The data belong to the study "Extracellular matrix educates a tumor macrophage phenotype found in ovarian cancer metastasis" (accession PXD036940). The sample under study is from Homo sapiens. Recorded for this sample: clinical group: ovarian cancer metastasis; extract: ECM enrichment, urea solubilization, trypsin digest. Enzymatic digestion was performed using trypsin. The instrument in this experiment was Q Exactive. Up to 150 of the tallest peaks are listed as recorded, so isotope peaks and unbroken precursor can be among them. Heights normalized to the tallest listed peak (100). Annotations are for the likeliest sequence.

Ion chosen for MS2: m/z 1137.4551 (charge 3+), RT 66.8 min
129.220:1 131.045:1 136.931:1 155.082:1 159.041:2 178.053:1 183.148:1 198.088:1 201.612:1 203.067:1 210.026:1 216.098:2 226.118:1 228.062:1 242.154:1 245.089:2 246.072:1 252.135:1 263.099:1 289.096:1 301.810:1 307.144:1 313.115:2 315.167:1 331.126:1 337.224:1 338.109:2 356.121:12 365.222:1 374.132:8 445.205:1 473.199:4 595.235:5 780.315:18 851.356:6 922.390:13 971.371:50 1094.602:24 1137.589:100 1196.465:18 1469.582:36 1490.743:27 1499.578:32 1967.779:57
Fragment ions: y2 +C[+57.0215]K at 307.144, y4 +C[+57.0215]Q at 595.235, y6 +GQ at 780.315, y7 +A at 851.356, y8 +A at 922.390, y13 at 1499.578, y27++ at 1469.582, b1 +[+43.0058]-D at 159.041, b2 +S at 246.072, b3 +Q at 374.132, b4 +V at 473.199, b2-H2O at 228.062, b3-H2O at 356.121, a1 at 131.045, a4 at 445.205, int(PG) at 155.082, int(SQ-H2O) at 198.088, int(SQ) at 216.098, int(PQ) at 226.118, int(PGP) at 252.135, int(QC[+57.0215]) at 289.096, int(SQV) at 315.167, int(PGPI) at 365.222
Peptide call: [+43.0058]-DSQVPGPIGC[+57.0215]NC[+57.0215]DPQGSVSSQC[+57.0215]DAAGQC[+57.0215]QC[+57.0215]K, very low, 35%
Observed mass: 3409.343 Da